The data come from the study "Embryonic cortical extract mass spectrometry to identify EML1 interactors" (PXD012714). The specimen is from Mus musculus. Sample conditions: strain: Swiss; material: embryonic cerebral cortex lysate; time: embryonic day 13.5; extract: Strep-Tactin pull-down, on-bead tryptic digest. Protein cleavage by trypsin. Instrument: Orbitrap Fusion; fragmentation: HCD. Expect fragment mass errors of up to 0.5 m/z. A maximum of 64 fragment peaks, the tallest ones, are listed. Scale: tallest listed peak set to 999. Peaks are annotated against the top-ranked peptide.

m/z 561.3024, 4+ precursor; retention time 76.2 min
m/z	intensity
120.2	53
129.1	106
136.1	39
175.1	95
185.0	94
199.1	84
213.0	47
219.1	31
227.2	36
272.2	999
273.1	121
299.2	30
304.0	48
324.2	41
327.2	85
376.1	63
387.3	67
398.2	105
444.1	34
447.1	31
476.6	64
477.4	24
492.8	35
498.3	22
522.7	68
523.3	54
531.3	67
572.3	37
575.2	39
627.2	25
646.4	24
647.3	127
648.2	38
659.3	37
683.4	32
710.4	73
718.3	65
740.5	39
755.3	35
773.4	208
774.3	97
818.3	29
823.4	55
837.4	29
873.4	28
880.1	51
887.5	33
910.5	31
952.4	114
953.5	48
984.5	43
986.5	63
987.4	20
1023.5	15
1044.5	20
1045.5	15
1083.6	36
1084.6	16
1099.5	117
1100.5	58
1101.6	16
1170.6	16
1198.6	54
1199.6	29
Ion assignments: 175.1 y1 +R, 272.2 y2 +P, 387.3 y3 +D, 647.3 y5 +PY, 324.2 y5^2, 718.3 y6 +A, 1044.5 y9 +PTK, 522.7 y9^2, 572.3 y10^2 +V, 213.0 b2 +DP, 299.2 b5^2 +IDR, 952.4 b8 +IIE, 1099.5 b9 +F, 1198.6 b10 +V, 185.0 a2, 136.1 immonium Y, 953.5 b8 M+1, 1045.5 y9 M+1, 1100.5 b9 M+1, 1199.6 b10 M+1
Peptide matches:
1) DPIDRIIEFVPTKAPYDPR [secure, 99%]
Chemical formula: C103H160N26O30
Precursor mass error: +0.5 ppm
From protein: Acetyl-CoA carboxylase 1 (Acaca, Q5SWU9)
Protein positions: 1916-1934
Species: Mus musculus
Order not shown by the fragments: D1-P2, I3-R5, I6-E8, P11-K13, P15-Y16